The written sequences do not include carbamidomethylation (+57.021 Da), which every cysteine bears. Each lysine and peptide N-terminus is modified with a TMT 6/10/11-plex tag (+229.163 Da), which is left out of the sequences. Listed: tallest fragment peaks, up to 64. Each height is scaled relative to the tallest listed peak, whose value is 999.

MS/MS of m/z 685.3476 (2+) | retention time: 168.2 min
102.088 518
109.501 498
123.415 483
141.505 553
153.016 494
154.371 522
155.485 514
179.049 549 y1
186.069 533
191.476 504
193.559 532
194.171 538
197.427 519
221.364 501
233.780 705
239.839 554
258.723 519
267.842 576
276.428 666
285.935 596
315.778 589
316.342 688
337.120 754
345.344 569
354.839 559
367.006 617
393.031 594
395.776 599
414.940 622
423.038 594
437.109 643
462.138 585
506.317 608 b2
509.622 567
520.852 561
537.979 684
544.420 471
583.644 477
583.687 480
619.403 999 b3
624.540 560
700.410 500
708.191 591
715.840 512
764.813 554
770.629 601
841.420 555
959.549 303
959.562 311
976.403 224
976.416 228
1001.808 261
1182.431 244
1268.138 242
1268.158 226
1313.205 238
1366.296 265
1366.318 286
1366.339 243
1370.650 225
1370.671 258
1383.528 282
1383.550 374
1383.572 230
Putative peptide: YLLIDQDTC
Confidence in the match: fairly confident, 85%
Mods: only the fixed ones | Monoisotopic mass: 1368.6798 Da | Precursor error: +0.6 ppm | Intensity explained: 7% | Bonds covered: 3 of 8 | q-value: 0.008 | Protein match: EF-hand domain-containing protein (MGAL_10B022822, A0A8B6HUJ9) | Observed mass: 1368.681 Da | Residues whose order the peaks leave open: Y1-L2, I4-T8

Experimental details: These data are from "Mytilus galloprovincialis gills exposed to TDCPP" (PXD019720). The biological material was derived from Mytilus galloprovincialis. Recorded for this sample: run type: fraction series; material: gills; mixed conditions: control, solvent control (acetone) and TDCPP 10 µg/L at 7 and 28 days; extract: high pH reversed-phase peptide fraction; fraction: fraction 3. The peptides result from digestion with trypsin. Mass spectrometer used: LTQ Orbitrap Elite.